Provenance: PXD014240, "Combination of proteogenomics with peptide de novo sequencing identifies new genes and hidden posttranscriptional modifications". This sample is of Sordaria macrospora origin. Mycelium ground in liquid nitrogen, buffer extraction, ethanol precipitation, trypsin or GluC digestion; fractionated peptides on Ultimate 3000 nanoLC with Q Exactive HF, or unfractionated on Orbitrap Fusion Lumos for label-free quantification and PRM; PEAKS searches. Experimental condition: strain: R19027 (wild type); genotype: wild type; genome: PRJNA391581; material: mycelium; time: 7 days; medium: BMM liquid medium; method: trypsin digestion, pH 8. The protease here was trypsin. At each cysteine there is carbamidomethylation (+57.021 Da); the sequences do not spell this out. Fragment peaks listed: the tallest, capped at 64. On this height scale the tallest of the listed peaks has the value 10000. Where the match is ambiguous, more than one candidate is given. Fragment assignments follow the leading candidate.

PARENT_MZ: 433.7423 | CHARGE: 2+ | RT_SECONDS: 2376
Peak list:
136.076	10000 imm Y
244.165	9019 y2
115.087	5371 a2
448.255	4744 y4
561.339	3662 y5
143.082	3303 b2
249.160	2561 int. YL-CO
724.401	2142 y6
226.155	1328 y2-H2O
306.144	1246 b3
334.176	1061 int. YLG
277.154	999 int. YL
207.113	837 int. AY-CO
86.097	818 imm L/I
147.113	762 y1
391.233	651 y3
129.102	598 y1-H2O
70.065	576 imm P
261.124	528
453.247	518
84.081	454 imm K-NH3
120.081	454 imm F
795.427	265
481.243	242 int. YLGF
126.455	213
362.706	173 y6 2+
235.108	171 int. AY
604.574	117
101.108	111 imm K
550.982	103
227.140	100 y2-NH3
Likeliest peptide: AAYLGFPK
Reliability: 0.99
Mods: none
Molecular formula: C43H63N9O10
Mass error: +0.3 ppm
Share of listed intensity explained: 97%
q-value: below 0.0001
Protein: SKT5 protein (SMACR_03533, A0A8S9A2K7)
Protein positions: 337-344
Organism: Sordaria macrospora
Measured neutral mass: 865.470 Da